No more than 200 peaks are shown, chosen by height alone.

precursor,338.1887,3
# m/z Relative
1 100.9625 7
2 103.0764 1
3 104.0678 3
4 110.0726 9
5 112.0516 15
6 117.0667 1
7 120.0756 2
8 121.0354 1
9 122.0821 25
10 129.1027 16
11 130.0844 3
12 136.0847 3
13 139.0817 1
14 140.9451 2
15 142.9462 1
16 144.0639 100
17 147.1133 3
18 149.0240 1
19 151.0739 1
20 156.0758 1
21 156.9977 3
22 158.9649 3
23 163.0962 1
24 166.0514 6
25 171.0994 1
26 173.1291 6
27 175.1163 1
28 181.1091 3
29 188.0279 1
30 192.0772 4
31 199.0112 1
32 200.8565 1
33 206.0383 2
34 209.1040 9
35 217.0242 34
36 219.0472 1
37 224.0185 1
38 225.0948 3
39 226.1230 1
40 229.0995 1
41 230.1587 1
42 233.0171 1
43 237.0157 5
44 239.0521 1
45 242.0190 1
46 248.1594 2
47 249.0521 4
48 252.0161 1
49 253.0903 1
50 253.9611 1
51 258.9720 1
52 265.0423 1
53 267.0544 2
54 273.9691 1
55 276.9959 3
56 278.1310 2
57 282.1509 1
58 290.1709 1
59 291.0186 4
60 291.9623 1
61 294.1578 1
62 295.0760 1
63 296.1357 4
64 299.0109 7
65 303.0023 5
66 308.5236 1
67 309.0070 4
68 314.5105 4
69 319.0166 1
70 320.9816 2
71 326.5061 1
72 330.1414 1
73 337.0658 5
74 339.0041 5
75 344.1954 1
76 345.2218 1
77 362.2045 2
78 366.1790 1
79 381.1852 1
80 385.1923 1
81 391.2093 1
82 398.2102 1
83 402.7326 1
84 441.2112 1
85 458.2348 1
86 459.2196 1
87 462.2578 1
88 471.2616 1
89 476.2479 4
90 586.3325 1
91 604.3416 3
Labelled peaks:
- 147.1133: y1 +K
- 248.1594: y2 +T
- 362.2045: y3 +N
- 476.2479: y4 +N
- 604.3416: y5 +K
- 402.7326: y7^2 +SL
- 471.2616: y8^2 +H
- 314.5105: y8^3
- 209.1040: b2 +AH
- 296.1357: b3 +S
- 129.1027: y1-H2O
- 130.0844: y1-NH3
- 344.1954: y3-H2O
- 458.2348: y4-H2O
- 459.2196: y4-NH3
- 586.3325: y5-H2O
- 294.1578: y5-NH3^2
- 462.2578: y8-H2O^2
- 391.2093: b4-H2O
- 181.1091: a2
- 110.0726: imm(H)
Ranking:
* AHSLKNNTK (confidence 90%)
Monoisotopic mass: 1011.5461 Da; Error: -1.8 ppm; Backbone bonds with an ion: 8 of 8; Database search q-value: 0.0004; Stretches of unproven order: none

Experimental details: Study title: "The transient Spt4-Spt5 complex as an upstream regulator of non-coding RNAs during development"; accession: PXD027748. Sample organism: Paramecium tetraurelia. Recorded for this sample: material: whole-cell extract; time: beginning of sexual cycle (meiosis); medium: WGP medium, then starved; extract: anti-FLAG immunoprecipitate. Protein digestion was performed with trypsin. Measurements were performed with Q Exactive as the instrument.